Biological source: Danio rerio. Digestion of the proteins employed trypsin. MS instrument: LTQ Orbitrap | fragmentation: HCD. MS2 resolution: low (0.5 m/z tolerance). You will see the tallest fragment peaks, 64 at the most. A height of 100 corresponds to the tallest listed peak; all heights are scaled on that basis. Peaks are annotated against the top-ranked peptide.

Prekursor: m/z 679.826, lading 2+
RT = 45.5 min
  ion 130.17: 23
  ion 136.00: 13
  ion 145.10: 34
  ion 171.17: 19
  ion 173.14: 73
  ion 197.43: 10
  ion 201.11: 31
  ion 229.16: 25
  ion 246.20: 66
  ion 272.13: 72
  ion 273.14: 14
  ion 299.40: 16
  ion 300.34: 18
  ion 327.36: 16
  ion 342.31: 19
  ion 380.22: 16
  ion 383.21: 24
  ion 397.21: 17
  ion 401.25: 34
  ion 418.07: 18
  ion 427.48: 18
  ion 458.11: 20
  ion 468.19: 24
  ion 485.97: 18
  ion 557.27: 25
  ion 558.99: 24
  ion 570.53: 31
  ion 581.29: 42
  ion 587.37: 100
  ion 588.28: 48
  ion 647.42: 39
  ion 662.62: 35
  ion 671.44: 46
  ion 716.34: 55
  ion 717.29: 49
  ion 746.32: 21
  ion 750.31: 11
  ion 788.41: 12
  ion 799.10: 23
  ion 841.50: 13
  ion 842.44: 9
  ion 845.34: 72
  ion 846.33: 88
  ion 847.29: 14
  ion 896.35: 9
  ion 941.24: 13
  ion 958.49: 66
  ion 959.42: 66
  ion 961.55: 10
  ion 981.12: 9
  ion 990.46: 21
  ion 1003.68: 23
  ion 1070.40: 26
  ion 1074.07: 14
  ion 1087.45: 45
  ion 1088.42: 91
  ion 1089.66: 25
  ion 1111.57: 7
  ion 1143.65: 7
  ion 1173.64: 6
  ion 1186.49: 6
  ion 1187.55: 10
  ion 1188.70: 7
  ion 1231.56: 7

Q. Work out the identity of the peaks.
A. y2 = 246.20, y5 = 587.37, y6 = 716.34, y7 = 845.34, y8 = 958.49, y9 = 1087.45, y10 = 1186.49, b2 = 173.14, b3 = 272.13, b4 = 401.25, y2-NH3 = 229.16, b4-H2O = 383.21, a2 = 145.10, a8 = 841.50, y5 isotope = 588.28

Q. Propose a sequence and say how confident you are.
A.
- TAVELEEPEDAR	99%

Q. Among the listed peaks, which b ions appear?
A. b2, b3 and b4.

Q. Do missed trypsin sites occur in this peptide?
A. Missed sites: 0.

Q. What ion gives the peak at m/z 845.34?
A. At m/z 845.34: y7, corresponding to the last 7 residues (EEPEDAR), charge 1+.

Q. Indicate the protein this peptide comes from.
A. Pre-mRNA-processing factor 6 (prpf6, A0A2R8PWG5), residues 442 to 453.